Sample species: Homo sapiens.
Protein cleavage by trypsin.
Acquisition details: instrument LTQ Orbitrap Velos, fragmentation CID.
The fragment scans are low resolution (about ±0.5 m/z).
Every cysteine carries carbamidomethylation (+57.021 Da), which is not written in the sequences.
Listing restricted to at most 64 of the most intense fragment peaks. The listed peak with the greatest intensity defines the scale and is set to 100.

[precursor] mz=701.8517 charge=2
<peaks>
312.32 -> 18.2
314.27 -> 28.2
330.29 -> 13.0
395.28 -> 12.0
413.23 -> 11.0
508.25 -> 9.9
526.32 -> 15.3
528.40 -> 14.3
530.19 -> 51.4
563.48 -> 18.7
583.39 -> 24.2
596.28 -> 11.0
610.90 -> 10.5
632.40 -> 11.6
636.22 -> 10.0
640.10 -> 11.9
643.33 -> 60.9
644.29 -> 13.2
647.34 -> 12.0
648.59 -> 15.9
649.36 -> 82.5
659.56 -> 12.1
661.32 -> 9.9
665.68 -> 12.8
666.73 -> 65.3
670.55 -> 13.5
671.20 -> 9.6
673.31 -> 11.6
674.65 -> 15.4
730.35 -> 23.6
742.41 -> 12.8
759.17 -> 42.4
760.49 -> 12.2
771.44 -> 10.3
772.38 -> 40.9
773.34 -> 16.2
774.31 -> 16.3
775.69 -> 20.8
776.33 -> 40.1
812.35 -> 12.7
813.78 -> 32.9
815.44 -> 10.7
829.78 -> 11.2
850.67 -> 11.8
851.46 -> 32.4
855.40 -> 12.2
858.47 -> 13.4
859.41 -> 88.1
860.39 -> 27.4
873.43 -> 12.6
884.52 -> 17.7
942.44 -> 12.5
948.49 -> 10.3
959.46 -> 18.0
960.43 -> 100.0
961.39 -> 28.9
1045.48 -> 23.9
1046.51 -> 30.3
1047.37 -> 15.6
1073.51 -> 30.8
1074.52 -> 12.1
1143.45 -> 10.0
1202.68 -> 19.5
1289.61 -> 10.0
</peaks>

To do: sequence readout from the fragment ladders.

Since the precursor at m/z 701.8517 has charge 2+, its neutral mass is 1401.689 Da.

Beginning at water plus a proton (19.018), read the y ions from the C-terminus:
y(n) 314.27: +295.25 = an unread stretch
y(n) 530.19: +215.92 = tentatively D + T, or E + S, order unknown
y(n) 643.33: +113.14 = L/I
y(n) 772.38: +129.05 = E
y(n) 859.41: +87.03 = S
y(n) 960.43: +101.02 = T
y(n) 1073.51: +113.08 = L/I
y(n) 1202.68: +129.17 = E
y(n) 1289.61: +86.93 = S
Difference between MH+ and the last y ion: 113.09 = L/I

b-ion ladder, read starting at the N-terminus, from a single proton (1.007):
b(n) 330.29: +329.28 = an unread stretch
b(n) 760.49: +430.20 = an unread stretch
b(n) 873.43: +112.94 = L/I

Result: LSELTSEL[215.92][295.25], incomplete where a mass is shown. L = Leu or Ile.

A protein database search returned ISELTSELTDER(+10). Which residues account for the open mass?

215.92 Da is TD, whose residues add up to 216.075.
295.25 Da is ER(+10), whose residues add up to 295.152.
The whole peptide comes to 1401.686 Da, against 1401.689 measured.

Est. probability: 0.99
Marked peaks: y2 (314.27); b3 (330.29); b5-H2O (526.32); y4 (530.19); y5 (643.33); y5 M+1 (644.29); b7-H2O (742.41); b7 (760.49); y6 (772.38); y6 M+1 (773.34); b8-H2O (855.40); y7 (859.41); y7 M+1 (860.39); b8 (873.43); y8-H2O (942.44); y8 (960.43); y8 M+1 (961.39); y9 (1073.51); y9 M+1 (1074.52); y10 (1202.68); y11 (1289.61)